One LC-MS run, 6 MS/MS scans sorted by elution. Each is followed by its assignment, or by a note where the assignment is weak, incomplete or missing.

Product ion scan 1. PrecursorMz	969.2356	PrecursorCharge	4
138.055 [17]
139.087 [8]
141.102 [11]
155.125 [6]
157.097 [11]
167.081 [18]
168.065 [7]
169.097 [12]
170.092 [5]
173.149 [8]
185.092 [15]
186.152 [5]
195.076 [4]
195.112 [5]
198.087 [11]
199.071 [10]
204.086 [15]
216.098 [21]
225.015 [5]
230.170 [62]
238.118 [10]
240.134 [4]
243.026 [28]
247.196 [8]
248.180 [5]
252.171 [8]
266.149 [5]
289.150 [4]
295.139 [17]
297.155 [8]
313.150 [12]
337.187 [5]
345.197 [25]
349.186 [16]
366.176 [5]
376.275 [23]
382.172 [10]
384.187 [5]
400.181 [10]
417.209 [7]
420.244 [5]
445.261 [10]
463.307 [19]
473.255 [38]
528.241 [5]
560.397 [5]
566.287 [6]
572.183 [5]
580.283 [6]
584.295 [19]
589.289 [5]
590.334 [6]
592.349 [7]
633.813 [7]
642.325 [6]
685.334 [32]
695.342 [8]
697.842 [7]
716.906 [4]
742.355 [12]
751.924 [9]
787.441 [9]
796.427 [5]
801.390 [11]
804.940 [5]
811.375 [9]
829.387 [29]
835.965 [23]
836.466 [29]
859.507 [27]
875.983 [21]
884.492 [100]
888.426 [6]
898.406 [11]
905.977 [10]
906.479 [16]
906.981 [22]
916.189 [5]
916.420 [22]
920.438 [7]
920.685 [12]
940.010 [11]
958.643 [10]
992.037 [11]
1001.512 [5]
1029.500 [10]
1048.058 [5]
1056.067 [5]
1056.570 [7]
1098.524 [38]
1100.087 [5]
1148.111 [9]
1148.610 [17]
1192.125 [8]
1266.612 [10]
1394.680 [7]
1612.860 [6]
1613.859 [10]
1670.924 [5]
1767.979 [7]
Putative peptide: [TMT6plex]-DQPDGSSLS[Phospho]PAQSPSQSQPPAASSLREPGLESK[TMT6plex] [fairly confident, 90%]
Precursor error: +7.7 ppm; Explained intensity: 68%; Protein's organism: Homo sapiens; Measured neutral mass: 3872.913 Da
Assigned peaks: 376.275 is y1; 463.307 is y2; 592.349 is y3; 859.507 is y6; 751.924 is y12++; 787.441 is y13++; 1670.924 is y14; 835.965 is y14++; 1767.979 is y15; 884.492 is y15++; 992.037 is y17++; 1056.067 is y18++; 1148.111 is y20++; 345.197 is b1; 473.255 is b2; 685.334 is b4; 742.355 is b5; 829.387 is b6; 916.420 is b7; 1029.500 is b8; 875.983 is y15-NH3++; 940.010 is y16-NH3++; 811.375 is b6-H2O; 898.406 is b7-H2O; 1098.524 is b9-H3PO4; 1266.612 is b11-H3PO4; 1394.680 is b12-H3PO4; 445.261 is a2; 801.390 is a6; 888.426 is a7; 1001.512 is a8; 141.102 is int. PA-CO; 157.097 is int. SP-CO; 167.081 is int. SP-H2O; 169.097 is int. PA; 185.092 is int. SP; 195.112 is int. PP; 198.087 is int. QS-H2O; 216.098 is int. QS; 240.134 is int. PAA; 266.149 is int. PPA; 295.139 is int. QSP-H2O; 297.155 is int. PAQ; 313.150 is int. QSP; 337.187 is int. PPAA; 384.187 is int. PAQS; 400.181 is int. QSPS; 528.241 is int. PSQSQ; 230.170 is intact tag; 836.466 is y14++ M+1; 1056.570 is y18++ M+1; 1148.610 is y20++ M+1

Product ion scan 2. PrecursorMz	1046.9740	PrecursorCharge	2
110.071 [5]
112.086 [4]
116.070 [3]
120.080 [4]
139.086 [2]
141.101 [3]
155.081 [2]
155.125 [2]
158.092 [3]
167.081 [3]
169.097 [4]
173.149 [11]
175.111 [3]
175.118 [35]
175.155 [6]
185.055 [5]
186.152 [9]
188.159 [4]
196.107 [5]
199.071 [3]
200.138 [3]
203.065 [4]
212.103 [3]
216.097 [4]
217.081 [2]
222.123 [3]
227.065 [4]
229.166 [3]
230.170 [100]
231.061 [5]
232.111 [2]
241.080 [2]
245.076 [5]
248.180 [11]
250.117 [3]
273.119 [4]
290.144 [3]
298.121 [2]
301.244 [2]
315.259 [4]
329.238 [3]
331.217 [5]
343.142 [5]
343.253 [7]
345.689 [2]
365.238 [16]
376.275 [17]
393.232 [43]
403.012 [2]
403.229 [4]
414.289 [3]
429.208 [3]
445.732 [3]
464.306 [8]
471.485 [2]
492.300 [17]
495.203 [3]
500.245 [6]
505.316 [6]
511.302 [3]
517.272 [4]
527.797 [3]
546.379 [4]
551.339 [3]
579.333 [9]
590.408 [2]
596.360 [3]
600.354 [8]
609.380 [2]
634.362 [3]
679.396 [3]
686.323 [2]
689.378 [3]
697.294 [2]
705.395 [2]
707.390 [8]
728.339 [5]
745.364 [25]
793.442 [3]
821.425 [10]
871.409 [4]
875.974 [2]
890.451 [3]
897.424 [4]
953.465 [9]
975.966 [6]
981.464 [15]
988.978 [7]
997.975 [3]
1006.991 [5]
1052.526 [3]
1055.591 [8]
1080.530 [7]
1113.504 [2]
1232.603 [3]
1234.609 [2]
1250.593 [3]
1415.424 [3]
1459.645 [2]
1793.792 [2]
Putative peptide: [TMT6plex]-YVSQNC[Carbamidomethyl]VTS[Phospho]PMNIDR [fairly confident, 85%]; or [TMT6plex]-YVSQNC[Carbamidomethyl]VT[Phospho]SPMNIDR [doubtful, 10%]
Localization is not certain.
Precursor error: +0.6 ppm; Explained intensity: 56%; Protein's organism: Homo sapiens; Measured neutral mass: 2091.933 Da
Assigned peaks under the best match: 175.118 is y1; 290.144 is y2; 403.229 is y3; 517.272 is y4; 745.364 is y6; 393.232 is b1; 492.300 is b2; 579.333 is b3; 707.390 is b4; 821.425 is b5; 981.464 is b6; 1080.530 is b7; 158.092 is y1-NH3; 273.119 is y2-NH3; 500.245 is y4-NH3; 728.339 is y6-NH3; 689.378 is b4-H2O; 1250.593 is b9-H3PO4; 365.238 is a1; 464.306 is a2; 551.339 is a3; 679.396 is a4; 793.442 is a5; 953.465 is a6; 997.975 is p-H3PO4++; 343.142 is int. PMN; 429.208 is int. VSQN; 112.086 is imm R-NH3; 230.170 is intact tag

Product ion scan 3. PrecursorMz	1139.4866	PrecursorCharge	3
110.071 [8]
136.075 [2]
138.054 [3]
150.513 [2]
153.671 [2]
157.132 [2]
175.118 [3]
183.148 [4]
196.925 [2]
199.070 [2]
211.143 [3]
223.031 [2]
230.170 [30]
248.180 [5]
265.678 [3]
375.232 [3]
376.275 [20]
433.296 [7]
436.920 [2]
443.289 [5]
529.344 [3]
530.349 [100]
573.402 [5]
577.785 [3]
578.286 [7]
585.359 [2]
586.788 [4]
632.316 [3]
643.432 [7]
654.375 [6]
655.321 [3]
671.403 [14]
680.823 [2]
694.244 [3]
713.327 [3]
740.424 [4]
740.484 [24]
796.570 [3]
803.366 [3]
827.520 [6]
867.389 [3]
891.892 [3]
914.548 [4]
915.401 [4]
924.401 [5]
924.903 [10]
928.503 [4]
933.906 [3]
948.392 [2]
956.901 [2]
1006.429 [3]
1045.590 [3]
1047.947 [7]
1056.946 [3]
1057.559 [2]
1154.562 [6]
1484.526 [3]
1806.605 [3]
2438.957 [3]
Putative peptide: [TMT6plex]-GRLDSS[Phospho]EM[Oxidation]DHS[Phospho]ENEDYTMSSPLPGK[TMT6plex] [doubtful, 10%]; or [TMT6plex]-GRLDS[Phospho]S[Phospho]EM[Oxidation]DHSENEDYTMSSPLPGK[TMT6plex] [doubtful, 10%]; or [TMT6plex]-GRLDS[Phospho]SEM[Oxidation]DHS[Phospho]ENEDYTMSSPLPGK[TMT6plex] [doubtful, 10%]; or [TMT6plex]-GRLDSS[Phospho]EM[Oxidation]DHSENEDYT[Phospho]MSSPLPGK[TMT6plex] [doubtful, 10%]
Localization is not certain.
Measured neutral mass: 3415.438 Da
Assigned peaks under the best match: 376.275 is y1; 433.296 is y2; 530.349 is y3; 265.678 is y3++; 643.432 is y4; 740.484 is y5; 827.520 is y6; 914.548 is y7; 1045.590 is y8; 443.289 is b2; 671.403 is b4; 654.375 is b4-NH3; 740.424 is b5-H2O; 183.148 is int. PL-CO; 211.143 is int. PL; 110.071 is imm H; 136.075 is imm Y; 230.170 is intact tag

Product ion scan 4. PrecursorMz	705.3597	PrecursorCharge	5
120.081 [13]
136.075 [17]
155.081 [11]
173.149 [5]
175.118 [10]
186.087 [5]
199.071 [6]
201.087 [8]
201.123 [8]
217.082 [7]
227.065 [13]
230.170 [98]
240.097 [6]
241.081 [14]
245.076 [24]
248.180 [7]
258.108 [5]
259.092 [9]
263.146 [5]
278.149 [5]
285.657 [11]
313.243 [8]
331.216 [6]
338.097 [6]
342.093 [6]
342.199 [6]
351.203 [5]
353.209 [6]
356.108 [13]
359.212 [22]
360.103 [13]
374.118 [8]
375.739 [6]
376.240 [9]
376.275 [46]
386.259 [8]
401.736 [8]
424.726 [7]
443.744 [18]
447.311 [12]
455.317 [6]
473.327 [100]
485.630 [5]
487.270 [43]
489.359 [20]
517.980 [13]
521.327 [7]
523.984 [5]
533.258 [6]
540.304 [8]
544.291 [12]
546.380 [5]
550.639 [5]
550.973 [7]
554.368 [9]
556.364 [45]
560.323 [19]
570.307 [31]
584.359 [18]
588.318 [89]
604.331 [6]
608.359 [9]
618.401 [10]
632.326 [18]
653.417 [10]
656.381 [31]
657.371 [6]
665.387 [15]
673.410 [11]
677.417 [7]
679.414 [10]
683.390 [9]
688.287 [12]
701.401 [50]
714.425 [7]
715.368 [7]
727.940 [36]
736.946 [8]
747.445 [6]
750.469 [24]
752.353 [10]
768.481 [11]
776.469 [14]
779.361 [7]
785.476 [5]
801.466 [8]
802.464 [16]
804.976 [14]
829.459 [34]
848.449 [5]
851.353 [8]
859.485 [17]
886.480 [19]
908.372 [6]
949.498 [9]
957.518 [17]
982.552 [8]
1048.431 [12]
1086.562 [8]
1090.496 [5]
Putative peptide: [TMT6plex]-EQTLQGAEEDEDLEGPPSYK[TMT6plex]PPT[Phospho]PK[TMT6plex] [fairly confident, 90%]
Precursor error: +5.6 ppm; Explained intensity: 67%; Protein's organism: Homo sapiens; Measured neutral mass: 3521.762 Da
Assigned peaks: 376.275 is y1; 473.327 is y2; 848.449 is y5; 424.726 is y5++; 550.639 is y10+++; 359.212 is b1; 487.270 is b2; 588.318 is b3; 701.401 is b4; 829.459 is b5; 886.480 is b6; 957.518 is b7; 1086.562 is b8; 455.317 is y2-H2O; 556.364 is y3-H3PO4; 653.417 is y4-H3PO4; 750.469 is y5-H3PO4; 375.739 is y5-H3PO4++; 554.368 is y6-H3PO4++; 679.414 is y8-H3PO4++; 727.940 is y9-H3PO4++; 776.469 is y10-H3PO4++; 804.976 is y11-H3PO4++; 570.307 is b3-H2O; 683.390 is b4-H2O; 331.216 is a1; 560.323 is a3; 673.410 is a4; 801.466 is a5; 155.081 is int. GP; 186.087 is int. QG; 201.087 is int. AE; 217.082 is int. ED-CO; 227.065 is int. ED-H2O; 240.097 is int. GAE-H2O; 241.081 is int. EE-H2O; 245.076 is int. ED; 258.108 is int. GAE; 259.092 is int. EE; 342.093 is int. DED-H2O; 356.108 is int. EED-H2O; 360.103 is int. DED; 374.118 is int. EED; 521.327 is int. YK[TMT6plex]; 608.359 is int. SYK[TMT6plex]; 802.464 is int. PPSYK[TMT6plex]; 136.075 is imm Y; 230.170 is intact tag; 550.973 is y10+++ M+1

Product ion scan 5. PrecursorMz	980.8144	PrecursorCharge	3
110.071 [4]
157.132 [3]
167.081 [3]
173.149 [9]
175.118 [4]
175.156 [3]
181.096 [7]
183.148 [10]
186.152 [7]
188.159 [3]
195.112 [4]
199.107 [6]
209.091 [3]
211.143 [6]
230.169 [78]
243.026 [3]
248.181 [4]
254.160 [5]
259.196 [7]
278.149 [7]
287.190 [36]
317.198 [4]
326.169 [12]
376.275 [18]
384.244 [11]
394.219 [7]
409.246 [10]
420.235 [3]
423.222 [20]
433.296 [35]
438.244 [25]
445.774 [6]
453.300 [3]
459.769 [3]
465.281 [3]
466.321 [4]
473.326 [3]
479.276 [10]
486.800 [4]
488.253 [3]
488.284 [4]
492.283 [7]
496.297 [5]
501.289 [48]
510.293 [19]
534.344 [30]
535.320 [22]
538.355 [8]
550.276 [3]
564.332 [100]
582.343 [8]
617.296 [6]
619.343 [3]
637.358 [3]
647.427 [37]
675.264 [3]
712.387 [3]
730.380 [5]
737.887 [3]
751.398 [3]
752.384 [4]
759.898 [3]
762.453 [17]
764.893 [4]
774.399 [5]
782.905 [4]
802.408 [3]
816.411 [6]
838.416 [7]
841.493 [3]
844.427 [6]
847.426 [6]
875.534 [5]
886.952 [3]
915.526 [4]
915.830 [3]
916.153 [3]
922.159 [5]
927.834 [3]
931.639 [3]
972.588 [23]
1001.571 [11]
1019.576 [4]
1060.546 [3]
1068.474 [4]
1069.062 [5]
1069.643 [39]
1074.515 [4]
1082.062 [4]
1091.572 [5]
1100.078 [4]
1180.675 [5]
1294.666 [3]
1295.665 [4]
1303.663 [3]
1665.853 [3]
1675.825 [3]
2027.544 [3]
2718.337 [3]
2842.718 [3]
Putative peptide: [TMT6plex]-GPPT[Phospho]PRTTPTMS[Phospho]EEPPLDLTGK[TMT6plex] [tentative, 40%]; or [TMT6plex]-GPPT[Phospho]PRTTPT[Phospho]MSEEPPLDLTGK[TMT6plex] [doubtful, 30%]; or [TMT6plex]-GPPTPRT[Phospho]TPTMS[Phospho]EEPPLDLTGK[TMT6plex] [doubtful, 10%]; or [TMT6plex]-GPPTPRT[Phospho]TPT[Phospho]MSEEPPLDLTGK[TMT6plex] [doubtful, 5%]
Localization is not certain.
Protein's organism: Homo sapiens; Measured neutral mass: 2939.421 Da
Assigned peaks under the best match: 376.275 is y1; 433.296 is y2; 534.344 is y3; 647.427 is y4; 762.453 is y5; 875.534 is y6; 972.588 is y7; 486.800 is y7++; 1069.643 is y8; 535.320 is y8++; 287.190 is b1; 384.244 is b2; 1180.675 is y9-H2O; 564.332 is b4-H3PO4; 409.246 is b6-H3PO4++; 459.769 is b7-H3PO4++; 1019.576 is b8-H3PO4; 510.293 is b8-H3PO4++; 550.276 is b8-H2O++; 259.196 is a1; 453.300 is a3; 181.096 is int. TP-H2O; 183.148 is int. PL-CO; 195.112 is int. PP; 199.107 is int. TP; 211.143 is int. PL; 254.160 is int. PR; 326.169 is int. PLD; 423.222 is int. PPLD; 637.358 is int. PPLDLT; 230.169 is intact tag

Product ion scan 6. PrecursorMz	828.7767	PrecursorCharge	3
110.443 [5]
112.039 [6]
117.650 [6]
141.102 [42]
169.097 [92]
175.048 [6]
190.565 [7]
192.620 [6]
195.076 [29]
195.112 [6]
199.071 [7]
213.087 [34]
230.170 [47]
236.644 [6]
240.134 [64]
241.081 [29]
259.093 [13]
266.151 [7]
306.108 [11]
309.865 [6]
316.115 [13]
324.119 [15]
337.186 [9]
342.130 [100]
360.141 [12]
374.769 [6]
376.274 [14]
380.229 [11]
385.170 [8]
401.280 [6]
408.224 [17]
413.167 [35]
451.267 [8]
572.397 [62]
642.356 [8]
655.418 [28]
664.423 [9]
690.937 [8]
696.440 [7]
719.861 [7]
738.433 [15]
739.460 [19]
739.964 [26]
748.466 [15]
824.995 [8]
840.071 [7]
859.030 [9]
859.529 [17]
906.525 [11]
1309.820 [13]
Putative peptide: [Acetyl]-SETAPAAPAAPAPAEK[TMT6plex]T[Phospho]PVK[TMT6plex] [fairly confident, 90%]
Precursor error: +0.2 ppm; Explained intensity: 56%; Protein's organism: Homo sapiens; Measured neutral mass: 2483.308 Da
Assigned peaks: 376.274 is y1; 572.397 is y3; 259.093 is b2; 360.141 is b3; 1309.820 is y8-H3PO4; 655.418 is y8-H3PO4++; 690.937 is y9-H3PO4++; 739.460 is y10-H3PO4++; 859.030 is y13-H3PO4++; 241.081 is b2-H2O; 342.130 is b3-H2O; 413.167 is b4-H2O; 240.134 is int. APA; 266.151 is int. PAP; 337.186 is int. PAAP; 408.224 is int. PAAPA; 230.170 is intact tag; 739.964 is y10-H3PO4++ M+1; 859.529 is y13-H3PO4++ M+1

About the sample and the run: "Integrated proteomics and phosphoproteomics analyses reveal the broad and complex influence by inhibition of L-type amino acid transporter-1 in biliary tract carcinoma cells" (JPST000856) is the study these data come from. This one is from Homo sapiens. Sample conditions: strain: HuCCT1; material: biliary tract cancer cells; extract: IMAC phosphopeptide enrichment. Digestion protease: trypsin. The peptides were measured on Q Exactive.